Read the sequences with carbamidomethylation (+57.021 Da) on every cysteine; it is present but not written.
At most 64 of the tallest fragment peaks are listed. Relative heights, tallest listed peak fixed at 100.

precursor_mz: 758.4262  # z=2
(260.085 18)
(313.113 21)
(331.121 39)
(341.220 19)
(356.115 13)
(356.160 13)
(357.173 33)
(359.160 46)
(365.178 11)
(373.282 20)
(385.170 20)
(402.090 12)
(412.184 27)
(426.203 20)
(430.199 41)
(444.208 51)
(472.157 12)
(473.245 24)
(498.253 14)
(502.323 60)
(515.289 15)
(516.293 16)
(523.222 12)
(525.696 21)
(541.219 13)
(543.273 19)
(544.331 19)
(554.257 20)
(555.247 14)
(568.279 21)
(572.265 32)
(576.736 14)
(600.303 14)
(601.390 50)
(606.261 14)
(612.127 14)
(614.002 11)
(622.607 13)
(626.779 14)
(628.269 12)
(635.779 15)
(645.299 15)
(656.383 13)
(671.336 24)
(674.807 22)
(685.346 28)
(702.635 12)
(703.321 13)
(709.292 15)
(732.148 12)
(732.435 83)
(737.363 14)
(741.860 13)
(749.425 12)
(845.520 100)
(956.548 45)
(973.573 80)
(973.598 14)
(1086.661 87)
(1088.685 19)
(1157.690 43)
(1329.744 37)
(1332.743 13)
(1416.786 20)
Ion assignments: 373.282 y3, 502.323 y4, 601.390 y5, 732.435 y6, 845.520 y7, 973.573 y8, 1086.661 y9, 1157.690 y10, 1329.744 y12, 1416.786 y13, 359.160 b4, 430.199 b5, 543.273 b6, 671.336 b7, 956.548 y8-NH3, 656.383 y12-H2O^2, 412.184 b5-H2O, 749.425 p-H2O^2, 473.245 internal LMVE
Candidates:
1) VSGDALQLMVELLK (confidence 99%)
Elemental formula: C67H118N16O21S
Calculated monoisotopic mass: 1514.8378 Da
Explained intensity: 51%
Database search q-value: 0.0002
Taxon: Homo sapiens
Neutral mass: 1514.838 Da

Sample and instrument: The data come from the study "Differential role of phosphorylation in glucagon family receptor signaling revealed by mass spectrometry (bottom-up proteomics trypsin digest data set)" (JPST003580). Sample origin: Homo sapiens. Conditions of this sample: strain: FreeStyle 293-F; material: cells; treatment: biotinylated GCGR antagonist; dose: 1 µM; time: 10 min. The peptides come from proteins digested with trypsin.